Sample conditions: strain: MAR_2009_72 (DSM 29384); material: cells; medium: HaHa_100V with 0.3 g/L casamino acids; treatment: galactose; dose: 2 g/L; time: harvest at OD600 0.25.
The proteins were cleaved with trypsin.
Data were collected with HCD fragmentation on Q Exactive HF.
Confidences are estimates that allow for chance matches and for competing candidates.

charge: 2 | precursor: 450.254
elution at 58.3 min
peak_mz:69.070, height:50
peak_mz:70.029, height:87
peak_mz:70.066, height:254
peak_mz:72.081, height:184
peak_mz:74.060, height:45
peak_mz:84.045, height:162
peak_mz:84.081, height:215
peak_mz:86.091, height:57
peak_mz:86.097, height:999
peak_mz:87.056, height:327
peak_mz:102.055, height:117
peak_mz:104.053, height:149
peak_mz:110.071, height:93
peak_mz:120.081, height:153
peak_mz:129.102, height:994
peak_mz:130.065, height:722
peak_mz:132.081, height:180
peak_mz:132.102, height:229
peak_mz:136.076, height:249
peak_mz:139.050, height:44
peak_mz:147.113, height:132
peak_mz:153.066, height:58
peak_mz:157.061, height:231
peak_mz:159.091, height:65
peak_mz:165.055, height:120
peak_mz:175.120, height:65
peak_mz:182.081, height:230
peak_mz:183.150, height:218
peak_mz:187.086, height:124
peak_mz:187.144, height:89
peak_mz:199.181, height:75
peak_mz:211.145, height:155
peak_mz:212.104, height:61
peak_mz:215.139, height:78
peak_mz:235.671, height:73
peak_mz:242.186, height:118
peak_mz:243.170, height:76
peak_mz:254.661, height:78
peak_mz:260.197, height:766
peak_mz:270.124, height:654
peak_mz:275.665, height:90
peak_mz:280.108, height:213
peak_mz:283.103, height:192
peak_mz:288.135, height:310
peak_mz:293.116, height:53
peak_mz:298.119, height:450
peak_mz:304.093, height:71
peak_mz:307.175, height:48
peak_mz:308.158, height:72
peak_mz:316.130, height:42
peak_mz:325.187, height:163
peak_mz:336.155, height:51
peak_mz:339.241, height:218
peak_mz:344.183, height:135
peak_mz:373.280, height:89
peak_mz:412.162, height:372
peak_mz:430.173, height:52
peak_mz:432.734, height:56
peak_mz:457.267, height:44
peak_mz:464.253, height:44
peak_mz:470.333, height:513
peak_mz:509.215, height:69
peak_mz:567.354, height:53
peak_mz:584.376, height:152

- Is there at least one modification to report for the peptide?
  Negative.

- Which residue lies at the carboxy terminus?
  Leucine or isoleucine, i.e. L/I.

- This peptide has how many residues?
  7 residues long.

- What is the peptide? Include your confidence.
  #1 EWNPLKI (confident)

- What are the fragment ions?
  70.066 -> immonium P; 84.045 -> immonium E-H2O; 84.081 -> immonium K-NH3; 86.097 -> immonium L/I; 87.056 -> immonium N; 102.055 -> a1; 132.102 -> y1; 159.091 -> immonium W; 235.671 -> y4^2; 242.186 -> y2-H2O; 243.170 -> y2-NH3; 260.197 -> y2; 288.135 -> a2; 298.119 -> b2-H2O; 316.130 -> b2; 325.187 -> int NPL; 339.241 -> int PLK; 373.280 -> y3; 412.162 -> b3-H2O; 430.173 -> b3; 470.333 -> y4; 509.215 -> b4-H2O; 567.354 -> y5-NH3; 584.376 -> y5

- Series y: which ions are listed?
  y1, y2, y3, y4 and y5.